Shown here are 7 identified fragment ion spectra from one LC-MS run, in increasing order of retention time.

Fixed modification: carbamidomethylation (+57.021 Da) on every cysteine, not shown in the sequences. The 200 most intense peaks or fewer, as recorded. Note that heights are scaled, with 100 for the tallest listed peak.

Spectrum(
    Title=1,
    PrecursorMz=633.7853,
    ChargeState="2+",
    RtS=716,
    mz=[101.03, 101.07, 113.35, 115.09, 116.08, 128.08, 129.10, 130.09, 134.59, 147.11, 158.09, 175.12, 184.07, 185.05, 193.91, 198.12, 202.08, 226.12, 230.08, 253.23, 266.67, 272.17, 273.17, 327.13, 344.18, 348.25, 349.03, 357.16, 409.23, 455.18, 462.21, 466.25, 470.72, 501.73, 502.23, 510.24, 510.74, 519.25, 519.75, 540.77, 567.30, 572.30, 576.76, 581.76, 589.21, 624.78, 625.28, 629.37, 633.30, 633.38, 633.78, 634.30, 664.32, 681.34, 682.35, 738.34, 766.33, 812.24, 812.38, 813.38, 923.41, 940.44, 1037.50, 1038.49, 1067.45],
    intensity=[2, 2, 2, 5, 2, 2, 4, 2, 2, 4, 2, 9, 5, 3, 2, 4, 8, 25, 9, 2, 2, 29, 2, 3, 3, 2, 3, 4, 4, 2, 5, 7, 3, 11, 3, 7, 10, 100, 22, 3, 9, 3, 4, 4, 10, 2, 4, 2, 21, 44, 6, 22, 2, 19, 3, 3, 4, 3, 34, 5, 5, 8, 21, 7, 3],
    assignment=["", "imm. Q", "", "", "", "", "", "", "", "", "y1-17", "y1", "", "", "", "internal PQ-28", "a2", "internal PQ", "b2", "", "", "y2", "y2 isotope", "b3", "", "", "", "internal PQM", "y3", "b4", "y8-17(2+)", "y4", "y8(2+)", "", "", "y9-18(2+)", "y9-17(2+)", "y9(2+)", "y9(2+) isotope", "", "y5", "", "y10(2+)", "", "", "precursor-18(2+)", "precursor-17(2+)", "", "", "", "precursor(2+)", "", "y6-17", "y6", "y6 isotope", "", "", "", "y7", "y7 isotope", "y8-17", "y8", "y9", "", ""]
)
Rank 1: NDPQMNTGHPR
Confidence: 99%
PTMs: none | Calculated mass: 1265.5571 Da | Intensity explained: 67% | Bond coverage: 10 of 10 | Taxon: Marchantia polymorpha | Residues whose order the peaks leave open: none

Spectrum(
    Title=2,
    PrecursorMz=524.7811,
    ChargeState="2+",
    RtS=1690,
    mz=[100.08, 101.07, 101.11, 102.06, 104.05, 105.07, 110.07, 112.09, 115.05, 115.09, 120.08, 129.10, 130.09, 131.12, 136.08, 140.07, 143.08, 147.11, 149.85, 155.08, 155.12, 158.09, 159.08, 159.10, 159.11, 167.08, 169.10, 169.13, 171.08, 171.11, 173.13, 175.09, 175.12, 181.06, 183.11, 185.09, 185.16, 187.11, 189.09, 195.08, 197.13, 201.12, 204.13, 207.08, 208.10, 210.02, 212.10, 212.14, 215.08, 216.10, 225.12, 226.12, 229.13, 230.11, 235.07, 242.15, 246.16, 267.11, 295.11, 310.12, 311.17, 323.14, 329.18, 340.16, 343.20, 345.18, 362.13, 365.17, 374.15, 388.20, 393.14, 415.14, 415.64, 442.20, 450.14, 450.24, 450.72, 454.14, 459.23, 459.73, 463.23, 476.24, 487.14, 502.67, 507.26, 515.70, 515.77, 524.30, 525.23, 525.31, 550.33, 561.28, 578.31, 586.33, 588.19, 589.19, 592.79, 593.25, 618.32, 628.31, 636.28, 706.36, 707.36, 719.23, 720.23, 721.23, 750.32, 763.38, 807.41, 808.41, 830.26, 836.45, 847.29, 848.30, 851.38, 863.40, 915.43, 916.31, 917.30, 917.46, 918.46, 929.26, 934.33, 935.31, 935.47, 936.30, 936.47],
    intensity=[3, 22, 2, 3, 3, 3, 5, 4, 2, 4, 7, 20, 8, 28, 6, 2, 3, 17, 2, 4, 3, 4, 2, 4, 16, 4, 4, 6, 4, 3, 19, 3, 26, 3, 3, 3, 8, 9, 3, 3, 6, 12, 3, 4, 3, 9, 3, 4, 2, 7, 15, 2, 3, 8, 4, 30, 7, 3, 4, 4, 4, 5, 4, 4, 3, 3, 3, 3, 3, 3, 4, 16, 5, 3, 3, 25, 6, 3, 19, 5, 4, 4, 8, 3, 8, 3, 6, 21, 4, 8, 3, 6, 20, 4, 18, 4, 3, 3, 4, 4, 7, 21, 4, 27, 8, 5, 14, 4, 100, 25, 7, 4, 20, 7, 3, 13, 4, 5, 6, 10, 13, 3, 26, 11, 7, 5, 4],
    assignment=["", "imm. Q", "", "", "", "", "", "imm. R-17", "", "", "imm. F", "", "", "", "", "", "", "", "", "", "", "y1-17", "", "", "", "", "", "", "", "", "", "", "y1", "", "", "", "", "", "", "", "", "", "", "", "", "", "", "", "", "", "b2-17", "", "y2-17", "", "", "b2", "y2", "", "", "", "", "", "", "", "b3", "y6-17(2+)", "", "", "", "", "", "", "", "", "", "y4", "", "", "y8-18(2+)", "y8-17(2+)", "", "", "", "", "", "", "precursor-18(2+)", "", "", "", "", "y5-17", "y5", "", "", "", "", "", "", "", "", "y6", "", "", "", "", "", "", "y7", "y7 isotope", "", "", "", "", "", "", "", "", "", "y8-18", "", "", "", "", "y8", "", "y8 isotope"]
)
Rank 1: IQTQQGFAR
Confidence: 99%
PTMs: none | Calculated mass: 1047.5461 Da | Intensity explained: 36% | Bond coverage: 7 of 8 | Taxon: Marchantia polymorpha | Residues whose order the peaks leave open: G6-F7

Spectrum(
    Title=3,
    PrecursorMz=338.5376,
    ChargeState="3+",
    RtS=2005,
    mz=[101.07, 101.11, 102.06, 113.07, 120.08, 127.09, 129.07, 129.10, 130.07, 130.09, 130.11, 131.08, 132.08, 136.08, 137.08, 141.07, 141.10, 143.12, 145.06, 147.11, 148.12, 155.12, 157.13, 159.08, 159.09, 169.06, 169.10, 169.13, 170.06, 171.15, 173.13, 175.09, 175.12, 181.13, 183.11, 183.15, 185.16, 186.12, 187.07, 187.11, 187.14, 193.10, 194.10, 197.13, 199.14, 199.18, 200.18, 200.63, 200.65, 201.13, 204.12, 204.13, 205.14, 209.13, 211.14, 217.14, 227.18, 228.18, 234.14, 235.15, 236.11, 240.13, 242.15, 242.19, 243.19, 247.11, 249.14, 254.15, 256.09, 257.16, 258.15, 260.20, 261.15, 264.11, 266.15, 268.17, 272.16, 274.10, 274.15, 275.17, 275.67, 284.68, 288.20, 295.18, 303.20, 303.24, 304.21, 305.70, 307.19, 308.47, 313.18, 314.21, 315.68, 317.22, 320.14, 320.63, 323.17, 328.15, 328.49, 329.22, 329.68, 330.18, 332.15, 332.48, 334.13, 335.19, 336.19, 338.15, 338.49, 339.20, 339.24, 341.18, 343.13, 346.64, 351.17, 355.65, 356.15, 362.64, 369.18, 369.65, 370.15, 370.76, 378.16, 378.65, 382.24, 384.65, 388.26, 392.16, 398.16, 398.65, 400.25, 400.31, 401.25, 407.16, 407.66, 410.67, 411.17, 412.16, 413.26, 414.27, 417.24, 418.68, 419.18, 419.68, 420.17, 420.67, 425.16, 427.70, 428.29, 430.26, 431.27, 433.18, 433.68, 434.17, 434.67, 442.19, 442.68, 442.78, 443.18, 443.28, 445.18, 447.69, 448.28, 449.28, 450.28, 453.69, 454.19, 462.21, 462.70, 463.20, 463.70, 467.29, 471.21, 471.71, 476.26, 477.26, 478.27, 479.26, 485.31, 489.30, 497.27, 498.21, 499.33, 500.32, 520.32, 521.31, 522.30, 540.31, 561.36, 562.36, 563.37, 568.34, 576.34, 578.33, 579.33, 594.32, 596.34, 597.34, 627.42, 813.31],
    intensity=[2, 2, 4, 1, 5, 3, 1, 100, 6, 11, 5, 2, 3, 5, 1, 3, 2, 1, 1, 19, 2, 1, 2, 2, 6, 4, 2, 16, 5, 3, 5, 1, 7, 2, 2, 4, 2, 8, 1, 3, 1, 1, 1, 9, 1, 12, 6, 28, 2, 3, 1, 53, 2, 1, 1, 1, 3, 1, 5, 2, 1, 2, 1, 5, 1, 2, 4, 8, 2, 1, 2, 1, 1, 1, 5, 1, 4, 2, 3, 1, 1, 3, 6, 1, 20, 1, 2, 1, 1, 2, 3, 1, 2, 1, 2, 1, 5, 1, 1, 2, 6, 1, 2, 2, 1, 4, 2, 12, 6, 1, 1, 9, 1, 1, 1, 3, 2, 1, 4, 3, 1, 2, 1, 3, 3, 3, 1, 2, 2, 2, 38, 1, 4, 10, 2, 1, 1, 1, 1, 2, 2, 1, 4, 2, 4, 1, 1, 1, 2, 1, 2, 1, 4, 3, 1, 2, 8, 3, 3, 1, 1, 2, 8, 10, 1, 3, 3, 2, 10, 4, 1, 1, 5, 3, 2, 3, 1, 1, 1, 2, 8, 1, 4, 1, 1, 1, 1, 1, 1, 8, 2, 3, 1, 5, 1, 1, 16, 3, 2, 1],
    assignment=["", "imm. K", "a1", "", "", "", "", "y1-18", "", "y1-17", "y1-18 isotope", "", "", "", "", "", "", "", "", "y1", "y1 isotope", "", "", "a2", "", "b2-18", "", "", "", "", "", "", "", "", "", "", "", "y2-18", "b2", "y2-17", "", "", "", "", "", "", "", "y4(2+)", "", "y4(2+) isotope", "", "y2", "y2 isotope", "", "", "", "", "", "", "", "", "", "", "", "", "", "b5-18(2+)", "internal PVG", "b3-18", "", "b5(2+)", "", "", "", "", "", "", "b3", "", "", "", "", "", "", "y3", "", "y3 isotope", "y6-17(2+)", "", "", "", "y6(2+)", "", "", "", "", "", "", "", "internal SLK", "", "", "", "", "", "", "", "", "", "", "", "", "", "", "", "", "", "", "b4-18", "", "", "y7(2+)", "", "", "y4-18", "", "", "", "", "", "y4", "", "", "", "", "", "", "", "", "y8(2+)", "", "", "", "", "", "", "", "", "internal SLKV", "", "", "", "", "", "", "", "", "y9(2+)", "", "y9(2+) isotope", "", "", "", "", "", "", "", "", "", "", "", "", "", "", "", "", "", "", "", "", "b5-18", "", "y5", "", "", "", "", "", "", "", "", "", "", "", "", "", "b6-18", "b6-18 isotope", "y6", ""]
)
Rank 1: EGSLKVPVGK
Confidence: 99%
PTMs: none | Calculated mass: 1012.5917 Da | Intensity explained: 46% | Bond coverage: 9 of 9 | Residues whose order the peaks leave open: none

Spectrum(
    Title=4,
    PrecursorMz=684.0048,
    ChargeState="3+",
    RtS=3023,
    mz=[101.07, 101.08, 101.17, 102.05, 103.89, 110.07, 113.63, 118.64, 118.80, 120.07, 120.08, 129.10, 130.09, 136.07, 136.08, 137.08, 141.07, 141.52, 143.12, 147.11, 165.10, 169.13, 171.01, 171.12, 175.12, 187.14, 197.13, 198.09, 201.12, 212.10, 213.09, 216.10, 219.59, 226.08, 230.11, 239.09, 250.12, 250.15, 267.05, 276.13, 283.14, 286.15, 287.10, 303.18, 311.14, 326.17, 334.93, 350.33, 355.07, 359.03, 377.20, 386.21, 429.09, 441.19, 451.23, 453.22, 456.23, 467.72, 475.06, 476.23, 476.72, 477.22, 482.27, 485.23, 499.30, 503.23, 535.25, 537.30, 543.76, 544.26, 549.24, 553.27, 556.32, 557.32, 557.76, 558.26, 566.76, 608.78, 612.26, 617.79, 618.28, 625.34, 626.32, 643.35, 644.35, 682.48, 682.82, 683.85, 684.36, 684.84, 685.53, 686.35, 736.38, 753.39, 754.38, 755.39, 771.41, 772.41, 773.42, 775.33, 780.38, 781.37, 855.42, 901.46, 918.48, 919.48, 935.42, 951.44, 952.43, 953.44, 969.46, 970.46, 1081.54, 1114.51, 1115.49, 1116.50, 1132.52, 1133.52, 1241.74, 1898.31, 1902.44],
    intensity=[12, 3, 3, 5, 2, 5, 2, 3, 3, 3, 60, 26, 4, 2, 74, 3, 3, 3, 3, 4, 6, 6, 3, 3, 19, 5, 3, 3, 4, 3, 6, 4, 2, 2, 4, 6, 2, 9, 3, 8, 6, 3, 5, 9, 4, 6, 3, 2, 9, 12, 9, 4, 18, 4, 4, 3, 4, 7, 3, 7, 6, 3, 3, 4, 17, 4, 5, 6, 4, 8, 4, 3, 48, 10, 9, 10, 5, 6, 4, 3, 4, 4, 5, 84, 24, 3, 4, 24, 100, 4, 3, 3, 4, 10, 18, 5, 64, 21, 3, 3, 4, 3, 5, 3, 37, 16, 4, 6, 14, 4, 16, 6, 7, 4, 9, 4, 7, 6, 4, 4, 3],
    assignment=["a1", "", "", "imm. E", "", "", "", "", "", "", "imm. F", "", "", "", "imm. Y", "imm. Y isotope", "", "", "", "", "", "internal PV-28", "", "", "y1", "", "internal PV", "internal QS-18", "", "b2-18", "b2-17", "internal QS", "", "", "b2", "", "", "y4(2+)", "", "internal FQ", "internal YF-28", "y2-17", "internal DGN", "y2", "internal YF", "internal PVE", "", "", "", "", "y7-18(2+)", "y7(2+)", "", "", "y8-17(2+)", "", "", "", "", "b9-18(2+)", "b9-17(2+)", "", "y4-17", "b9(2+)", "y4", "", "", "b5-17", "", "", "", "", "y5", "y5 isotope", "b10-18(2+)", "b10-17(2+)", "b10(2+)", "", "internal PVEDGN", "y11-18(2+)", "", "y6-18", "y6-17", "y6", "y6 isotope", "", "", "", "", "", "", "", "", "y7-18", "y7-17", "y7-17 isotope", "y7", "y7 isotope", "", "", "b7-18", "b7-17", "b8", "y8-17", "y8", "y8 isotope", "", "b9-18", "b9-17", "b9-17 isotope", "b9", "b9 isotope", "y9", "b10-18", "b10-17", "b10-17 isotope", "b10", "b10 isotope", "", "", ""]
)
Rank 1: QTKPVEDGNYFQSGPVQR
Confidence: 99%
PTMs: none | Calculated mass: 2048.9916 Da | Intensity explained: 68% | Bond coverage: 10 of 17 | Residues whose order the peaks leave open: Q1-T2, K3-G8, P15-V16

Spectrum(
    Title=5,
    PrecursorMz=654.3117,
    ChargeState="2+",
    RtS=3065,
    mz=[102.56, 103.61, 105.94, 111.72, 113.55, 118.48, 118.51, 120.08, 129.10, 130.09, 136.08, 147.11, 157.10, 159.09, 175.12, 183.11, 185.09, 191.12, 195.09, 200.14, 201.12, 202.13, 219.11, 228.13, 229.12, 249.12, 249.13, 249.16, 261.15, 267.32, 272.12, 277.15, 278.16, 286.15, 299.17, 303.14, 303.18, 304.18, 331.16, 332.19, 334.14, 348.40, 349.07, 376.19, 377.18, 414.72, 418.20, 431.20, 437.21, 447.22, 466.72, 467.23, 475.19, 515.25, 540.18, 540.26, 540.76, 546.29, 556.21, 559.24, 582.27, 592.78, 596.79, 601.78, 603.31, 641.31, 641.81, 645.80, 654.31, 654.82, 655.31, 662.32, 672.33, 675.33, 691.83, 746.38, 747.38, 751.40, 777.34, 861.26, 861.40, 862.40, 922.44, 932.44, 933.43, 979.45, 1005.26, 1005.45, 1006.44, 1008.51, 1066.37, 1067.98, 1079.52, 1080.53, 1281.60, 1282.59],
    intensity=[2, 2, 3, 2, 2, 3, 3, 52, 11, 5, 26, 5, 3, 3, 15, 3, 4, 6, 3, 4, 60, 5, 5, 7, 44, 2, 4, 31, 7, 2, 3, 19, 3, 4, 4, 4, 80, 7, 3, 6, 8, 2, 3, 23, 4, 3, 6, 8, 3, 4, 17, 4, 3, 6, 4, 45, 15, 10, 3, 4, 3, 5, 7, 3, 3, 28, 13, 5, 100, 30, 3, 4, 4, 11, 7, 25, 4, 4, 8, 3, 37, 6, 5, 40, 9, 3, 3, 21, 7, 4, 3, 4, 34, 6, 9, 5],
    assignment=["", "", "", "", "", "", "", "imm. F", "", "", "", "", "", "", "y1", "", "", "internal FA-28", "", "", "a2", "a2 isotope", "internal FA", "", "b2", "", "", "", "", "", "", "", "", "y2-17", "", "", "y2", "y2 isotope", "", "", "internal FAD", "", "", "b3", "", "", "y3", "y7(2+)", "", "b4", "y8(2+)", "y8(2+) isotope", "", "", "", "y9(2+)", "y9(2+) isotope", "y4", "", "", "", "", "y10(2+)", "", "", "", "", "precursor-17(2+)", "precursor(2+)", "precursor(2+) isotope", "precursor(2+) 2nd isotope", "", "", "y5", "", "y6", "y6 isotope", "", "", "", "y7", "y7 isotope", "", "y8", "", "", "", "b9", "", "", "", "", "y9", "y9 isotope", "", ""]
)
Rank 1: DLFADAEKDQR
Confidence: 90%
PTMs: none | Calculated mass: 1306.6153 Da | Intensity explained: 68% | Bond coverage: 10 of 10 | Residues whose order the peaks leave open: none

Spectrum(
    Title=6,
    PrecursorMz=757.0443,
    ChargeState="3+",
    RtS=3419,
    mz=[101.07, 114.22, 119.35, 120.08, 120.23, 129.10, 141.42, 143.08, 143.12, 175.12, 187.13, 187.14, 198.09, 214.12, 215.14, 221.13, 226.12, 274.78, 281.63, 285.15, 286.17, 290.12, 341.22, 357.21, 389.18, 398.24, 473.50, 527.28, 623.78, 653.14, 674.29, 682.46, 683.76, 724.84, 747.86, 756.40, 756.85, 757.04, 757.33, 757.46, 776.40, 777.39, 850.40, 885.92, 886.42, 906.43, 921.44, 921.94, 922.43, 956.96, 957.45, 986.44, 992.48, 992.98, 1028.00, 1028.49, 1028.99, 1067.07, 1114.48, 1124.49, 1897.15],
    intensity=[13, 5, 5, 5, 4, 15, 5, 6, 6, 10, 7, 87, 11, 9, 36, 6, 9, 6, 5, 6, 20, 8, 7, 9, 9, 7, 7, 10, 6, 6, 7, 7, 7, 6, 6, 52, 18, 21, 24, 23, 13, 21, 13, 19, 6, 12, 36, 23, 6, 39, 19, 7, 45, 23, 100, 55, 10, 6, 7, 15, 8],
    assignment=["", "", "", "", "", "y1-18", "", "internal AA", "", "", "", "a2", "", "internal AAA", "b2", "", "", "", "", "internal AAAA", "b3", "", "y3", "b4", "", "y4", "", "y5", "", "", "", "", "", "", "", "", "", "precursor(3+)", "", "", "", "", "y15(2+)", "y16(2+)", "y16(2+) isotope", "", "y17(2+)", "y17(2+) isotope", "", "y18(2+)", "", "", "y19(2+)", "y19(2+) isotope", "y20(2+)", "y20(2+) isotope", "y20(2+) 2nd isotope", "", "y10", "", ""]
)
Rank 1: TLAAAAAAEKEKEDVEDEGPPK
Confidence: 90%
PTMs: none | Calculated mass: 2268.1121 Da | Intensity explained: 61% | Bond coverage: 10 of 21 | Residues whose order the peaks leave open: T1-L2, A8-K12, E13-D17, P20-K22

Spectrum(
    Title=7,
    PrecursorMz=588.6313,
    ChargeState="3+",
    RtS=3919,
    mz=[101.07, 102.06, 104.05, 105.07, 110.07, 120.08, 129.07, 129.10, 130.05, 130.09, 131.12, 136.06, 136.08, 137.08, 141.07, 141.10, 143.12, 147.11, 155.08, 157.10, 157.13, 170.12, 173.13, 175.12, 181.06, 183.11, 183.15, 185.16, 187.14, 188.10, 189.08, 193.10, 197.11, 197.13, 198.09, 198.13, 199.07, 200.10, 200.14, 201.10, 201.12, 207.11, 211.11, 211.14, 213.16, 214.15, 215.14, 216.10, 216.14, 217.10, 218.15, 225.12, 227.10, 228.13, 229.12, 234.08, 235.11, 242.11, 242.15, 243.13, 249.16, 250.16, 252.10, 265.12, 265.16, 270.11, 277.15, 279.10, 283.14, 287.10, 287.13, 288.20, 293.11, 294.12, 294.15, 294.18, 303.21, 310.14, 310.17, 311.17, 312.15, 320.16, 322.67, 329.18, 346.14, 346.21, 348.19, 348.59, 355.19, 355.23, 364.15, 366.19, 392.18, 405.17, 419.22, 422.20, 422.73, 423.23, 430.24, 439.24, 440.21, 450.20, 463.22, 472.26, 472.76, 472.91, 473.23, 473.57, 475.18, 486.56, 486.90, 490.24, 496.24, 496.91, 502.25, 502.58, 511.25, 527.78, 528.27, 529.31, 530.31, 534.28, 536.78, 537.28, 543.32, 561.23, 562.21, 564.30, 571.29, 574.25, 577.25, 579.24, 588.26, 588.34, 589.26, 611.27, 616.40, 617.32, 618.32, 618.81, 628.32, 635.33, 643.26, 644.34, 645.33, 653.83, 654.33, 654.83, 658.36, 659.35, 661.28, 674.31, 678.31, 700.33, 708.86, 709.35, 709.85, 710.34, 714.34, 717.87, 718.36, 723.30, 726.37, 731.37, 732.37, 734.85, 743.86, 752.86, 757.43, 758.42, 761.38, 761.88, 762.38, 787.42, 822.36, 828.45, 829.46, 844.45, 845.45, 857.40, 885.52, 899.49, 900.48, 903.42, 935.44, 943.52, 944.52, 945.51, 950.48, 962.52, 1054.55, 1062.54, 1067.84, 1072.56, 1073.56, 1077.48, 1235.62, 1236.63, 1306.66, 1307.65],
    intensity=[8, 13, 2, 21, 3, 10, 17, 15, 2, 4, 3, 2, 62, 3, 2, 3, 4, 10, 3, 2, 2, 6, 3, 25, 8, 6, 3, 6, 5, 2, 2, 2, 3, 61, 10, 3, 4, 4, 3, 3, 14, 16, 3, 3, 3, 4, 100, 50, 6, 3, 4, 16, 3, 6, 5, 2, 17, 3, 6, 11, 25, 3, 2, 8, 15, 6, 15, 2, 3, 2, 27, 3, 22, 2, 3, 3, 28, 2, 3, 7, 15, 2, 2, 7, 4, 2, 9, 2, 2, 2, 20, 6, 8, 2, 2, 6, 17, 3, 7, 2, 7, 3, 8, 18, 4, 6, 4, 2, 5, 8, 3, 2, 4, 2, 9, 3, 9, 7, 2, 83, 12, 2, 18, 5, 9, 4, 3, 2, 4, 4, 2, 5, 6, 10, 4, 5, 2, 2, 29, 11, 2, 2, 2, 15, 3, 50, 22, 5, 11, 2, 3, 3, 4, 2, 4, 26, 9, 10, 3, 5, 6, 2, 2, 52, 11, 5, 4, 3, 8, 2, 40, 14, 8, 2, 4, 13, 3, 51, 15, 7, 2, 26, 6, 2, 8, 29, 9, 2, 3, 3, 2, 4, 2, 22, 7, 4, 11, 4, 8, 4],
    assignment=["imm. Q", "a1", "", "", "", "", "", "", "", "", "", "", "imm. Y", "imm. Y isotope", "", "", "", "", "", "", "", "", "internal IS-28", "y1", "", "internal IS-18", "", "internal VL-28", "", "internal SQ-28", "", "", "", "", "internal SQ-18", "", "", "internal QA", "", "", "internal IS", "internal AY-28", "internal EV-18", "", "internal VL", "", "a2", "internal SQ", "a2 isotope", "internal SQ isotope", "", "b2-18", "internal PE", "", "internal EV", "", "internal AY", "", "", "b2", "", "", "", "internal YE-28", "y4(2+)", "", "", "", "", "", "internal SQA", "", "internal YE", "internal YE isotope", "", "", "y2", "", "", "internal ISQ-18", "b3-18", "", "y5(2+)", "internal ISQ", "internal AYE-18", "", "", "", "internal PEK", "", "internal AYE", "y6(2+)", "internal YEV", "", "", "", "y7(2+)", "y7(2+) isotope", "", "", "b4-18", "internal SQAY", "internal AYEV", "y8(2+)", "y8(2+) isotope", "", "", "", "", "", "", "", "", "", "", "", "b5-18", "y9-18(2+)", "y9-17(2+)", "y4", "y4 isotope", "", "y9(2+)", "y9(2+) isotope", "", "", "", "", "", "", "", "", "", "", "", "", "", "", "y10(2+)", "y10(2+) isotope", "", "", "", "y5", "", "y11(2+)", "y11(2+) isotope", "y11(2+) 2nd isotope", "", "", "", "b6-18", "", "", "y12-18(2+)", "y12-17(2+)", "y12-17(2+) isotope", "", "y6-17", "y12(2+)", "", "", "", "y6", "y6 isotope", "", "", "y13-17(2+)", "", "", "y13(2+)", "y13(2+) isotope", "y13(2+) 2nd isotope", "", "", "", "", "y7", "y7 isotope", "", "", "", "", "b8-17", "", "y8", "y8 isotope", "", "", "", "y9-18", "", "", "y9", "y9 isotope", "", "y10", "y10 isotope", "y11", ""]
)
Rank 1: EISQAYEVLSDPEKR
Confidence: 99%
PTMs: none | Calculated mass: 1762.8737 Da | Intensity explained: 67% | Bond coverage: 12 of 14 | Taxon: Marchantia polymorpha | Residues whose order the peaks leave open: E1-I2, P12-E13

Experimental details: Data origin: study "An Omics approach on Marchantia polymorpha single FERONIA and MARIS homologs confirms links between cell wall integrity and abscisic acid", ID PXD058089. Sample: Marchantia polymorpha. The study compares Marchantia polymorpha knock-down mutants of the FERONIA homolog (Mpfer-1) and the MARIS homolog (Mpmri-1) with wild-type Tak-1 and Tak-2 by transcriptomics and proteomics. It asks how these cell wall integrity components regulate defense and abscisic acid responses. Sample details: run type: fraction series; material: thallus with rhizoids; pooled conditions: Tak-1, Tak-2, Mpfer-1, Mpmri-1; extract: strong cation exchange fractionation; fraction: SCX fraction 7. Cleaved with trypsin. How were the spectra acquired? On Q Exactive Plus, using HCD.